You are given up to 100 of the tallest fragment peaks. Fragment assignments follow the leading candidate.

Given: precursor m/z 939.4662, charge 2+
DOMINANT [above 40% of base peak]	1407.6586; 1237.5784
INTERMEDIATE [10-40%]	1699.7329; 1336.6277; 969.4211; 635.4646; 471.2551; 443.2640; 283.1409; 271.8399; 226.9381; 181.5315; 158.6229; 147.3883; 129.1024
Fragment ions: 129.1024 [y1-18] | 283.1409 [b3-18] | 443.2640 [a5] | 471.2551 [b5] | 1237.5784 [y11] | 1336.6277 [y12] | 1407.6586 [y13]
Peptide matches:
* DKGGIAVADYNNVVEGEK, probability 0.60
Observed mass: 1876.918 Da

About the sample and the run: Organisms in this study: Spodoptera frugiperda and Trichoplusia ni. Sample conditions: strain: High Five; material: cells; extract: tryptic peptides, high pH reversed-phase prefractionated; method: MaxQuant Andromeda peak list, HCD FTMS. Cleaved with trypsin. The software merged each recognised isotope cluster into one peak at charge 1.